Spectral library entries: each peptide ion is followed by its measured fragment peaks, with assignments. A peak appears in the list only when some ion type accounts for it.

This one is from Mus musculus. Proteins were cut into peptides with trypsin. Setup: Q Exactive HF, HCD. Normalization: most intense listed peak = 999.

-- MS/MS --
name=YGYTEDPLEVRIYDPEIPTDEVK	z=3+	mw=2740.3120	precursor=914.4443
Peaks
(129.102 84) y1-H2O+
(130.086 54) y1-NH3+
(136.076 999) imm(Y)
(147.113 139) y1+
(193.097 62) a2+
(221.092 196) b2+
(237.123 55) internal YT-CO
(246.182 69) y2+
(265.118 72) internal YT
(322.138 47) internal GYT
(346.124 55) internal TED
(375.224 45) y3+
(384.155 117) b3+
(443.176 121) internal TEDP
(467.193 51) b4-H2O+
(485.203 56) b4+
(509.190 45) internal YTED
(542.246 55) internal PTDEV
(688.350 396) y6+
(729.272 53) b6+
(801.440 62) y7+
(837.436 56) y14++
(1007.030 571) y17++
(1027.531 428) y9+
(1064.543 136) y18++
(1129.067 113) y19++
(1129.565 194) y19++ iso1
(1179.596 243) y20++
(1289.644 66) y22++
P(correct): 99%

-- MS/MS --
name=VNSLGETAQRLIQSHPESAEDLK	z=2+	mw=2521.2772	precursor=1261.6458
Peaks
(260.197 72) y2+
(375.223 51) y3+
(504.265 55) y4+
(575.304 63) y5+
(629.237 138) internal PESAED
(662.340 149) y6+
(888.430 743) y8+
(930.974 55) b17++
(961.992 71) y17++
(1010.013 50) b19++
(1025.493 125) y9+
(1055.027 53) y19++
(1074.538 171) b20++
(1112.513 122) y10+
(1123.541 77) b21-NH3++
(1132.055 999) b21++
(1155.081 62) y21++
(1188.602 233) b22++
(1223.557 46) y11-NH3+
(1240.578 83) y11+
(1252.640 351) prec-H2O++
(1282.713 130) b12+
(1410.765 135) b13+
(1497.796 118) b14+
(1634.860 570) b15+
(1860.943 72) b17+
P(correct): 99%

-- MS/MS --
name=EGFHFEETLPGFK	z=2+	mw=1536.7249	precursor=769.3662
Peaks
(110.072 436) imm(H)
(120.081 331) imm(F)
(129.102 198) y1-H2O+
(130.086 147) y1-NH3+
(147.113 235) y1+
(155.081 156) internal PG
(257.139 69) internal FH-CO
(285.134 115) internal FH
(294.181 167) y2+
(302.150 136) internal PGF
(351.203 121) y3+
(443.204 112) a4+
(448.255 999) y4+
(453.188 120) b4-H2O+
(471.198 188) b4+
(590.269 71) a5+
(602.802 282) y10++
(618.267 108) b5+
(747.306 59) b6+
(760.363 257) prec-H2O++
(791.434 59) y7+
(876.343 60) b7+
(920.471 185) y8+
(959.384 124) b8-H2O+
(977.393 92) b8+
(1067.543 289) y9+
(1072.475 145) b9-H2O+
(1090.486 81) b9+
P(correct): 99%

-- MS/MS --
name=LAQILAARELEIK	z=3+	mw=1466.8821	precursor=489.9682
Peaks
(101.071 60) imm(Q)
(129.102 227) y1-H2O+
(130.086 129) y1-NH3+
(147.113 365) y1+
(157.133 136) a2+
(185.128 68) b2+
(200.103 59) internal AQ
(242.186 115) y2-H2O+
(260.196 999) y2+
(313.185 36) b3+
(521.818 52) y9++
(578.357 60) y10++
(633.878 59) y11-NH3++
(642.385 53) y11++
(677.904 78) y12++
(929.539 39) y8+
(1042.625 56) y9+
P(correct): 99%